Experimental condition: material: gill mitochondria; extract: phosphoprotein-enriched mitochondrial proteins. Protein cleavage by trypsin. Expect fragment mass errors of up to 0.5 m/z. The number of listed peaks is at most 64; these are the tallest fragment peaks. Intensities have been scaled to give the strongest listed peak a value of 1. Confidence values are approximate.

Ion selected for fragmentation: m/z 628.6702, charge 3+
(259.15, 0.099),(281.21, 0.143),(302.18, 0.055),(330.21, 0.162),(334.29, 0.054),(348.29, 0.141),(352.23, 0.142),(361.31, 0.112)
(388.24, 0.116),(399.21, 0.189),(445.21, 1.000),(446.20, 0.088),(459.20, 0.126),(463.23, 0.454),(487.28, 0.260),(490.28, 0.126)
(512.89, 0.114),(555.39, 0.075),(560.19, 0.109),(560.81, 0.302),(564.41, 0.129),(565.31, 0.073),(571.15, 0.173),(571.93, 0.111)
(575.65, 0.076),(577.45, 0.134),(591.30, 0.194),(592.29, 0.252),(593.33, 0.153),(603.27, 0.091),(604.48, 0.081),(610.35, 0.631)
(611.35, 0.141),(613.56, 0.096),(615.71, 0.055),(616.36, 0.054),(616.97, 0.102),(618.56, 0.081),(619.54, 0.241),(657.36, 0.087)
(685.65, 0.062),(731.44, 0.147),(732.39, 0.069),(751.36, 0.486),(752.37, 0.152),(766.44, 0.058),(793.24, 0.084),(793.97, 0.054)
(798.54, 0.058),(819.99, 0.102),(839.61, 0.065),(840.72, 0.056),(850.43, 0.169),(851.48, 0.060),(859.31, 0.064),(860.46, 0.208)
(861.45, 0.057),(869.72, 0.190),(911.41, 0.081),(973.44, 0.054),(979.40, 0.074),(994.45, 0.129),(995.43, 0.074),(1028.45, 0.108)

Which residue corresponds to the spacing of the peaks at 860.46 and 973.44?
Difference 112.98, in line with leucine or isoleucine (L/I) (residue mass 113.08).

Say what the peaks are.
{"603.27": "y5+", "302.18": "y5++", "731.44": "y6+ +Q", "860.46": "y7+ +E", "973.44": "y8+ +L", "487.28": "y8++", "850.43": "y15++", "798.54": "b8+", "911.41": "b9+ +I", "512.89": "b10++ +L", "577.45": "b11++ +E", "819.99": "b15++", "869.72": "b16++ +V", "281.21": "b3-H2O+", "732.39": "y6+ 13C", "861.45": "y7+ 13C"}

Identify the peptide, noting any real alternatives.
GKIPTGDEILEQEDIVK
Estimated confidence: 99%
Lower-ranked matches: none in contention

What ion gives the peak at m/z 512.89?
At m/z 512.89: b10++, corresponding to the first 10 residues (GKIPTGDEIL), charge 2+.

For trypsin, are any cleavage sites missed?
No cut occurred after K2, so the count is 1.

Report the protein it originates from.
Glycogen [starch] synthase (CGI_10017418, K1QSC1), residues 398 to 414; the same sequence is also encoded elsewhere (other genes: 1).

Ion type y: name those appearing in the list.
y5, y6, y7, y8 and y15.